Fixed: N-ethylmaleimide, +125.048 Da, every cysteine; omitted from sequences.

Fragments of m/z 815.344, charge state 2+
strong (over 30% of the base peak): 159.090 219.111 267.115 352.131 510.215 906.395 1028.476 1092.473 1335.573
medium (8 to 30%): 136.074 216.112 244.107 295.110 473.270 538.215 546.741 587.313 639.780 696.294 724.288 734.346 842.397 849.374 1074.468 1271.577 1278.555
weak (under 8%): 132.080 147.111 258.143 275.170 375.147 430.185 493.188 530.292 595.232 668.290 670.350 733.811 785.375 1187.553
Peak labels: 1092.473 = y10+, 906.395 = y9+, 267.115 = a2+, 1335.573 = y12+, 352.131 = b3+, 1028.476 = y10-CH4SO+, 510.215 = a4+, 159.090 = Imm-W, 842.397 = y9-CH4SO+, 295.110 = b2+, 546.741 = y10++, 538.215 = b4+, 1271.577 = y12-CH4SO+, 1074.468 = y10-H2O+, 587.313 = y6+, 734.346 = y7+, 244.107 = internal GW, 136.074 = Imm-Y, 473.270 = y4+, 849.374 = y8+, 216.112 = internal GW-CO, 696.294 = a5+, 1278.555 = y11+, 639.780 = y11++, 724.288 = b5+, 530.292 = y5+, 147.111 = y1+, 670.350 = y7-CH4SO+, 375.147 = internal MGW, 668.290 = y12++, 733.811 = y13++, 785.375 = y8-CH4SO+, 275.170 = y2+, 430.185 = internal GWW, 258.143 = y2-NH3+
ID: YMGWWGDM[+15.9949]GGPTQK
Estimated confidence: firm
Share of listed intensity explained: 93%
Bond coverage: 12 of 13
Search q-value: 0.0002
Precursor neutral mass: 1628.673 Da
Residues the ladder does not order: P11-T12

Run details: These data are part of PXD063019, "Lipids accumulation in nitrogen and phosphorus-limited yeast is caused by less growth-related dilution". Species listed for the study: Yarrowia lipolytica and Rhodotorula toruloides. Recorded for this sample: strain: IFO0880; material: cells; method: label-free data-dependent acquisition, Orbitrap Fusion Lumos. Digest: trypsin. How were the ions fragmented? By HCD.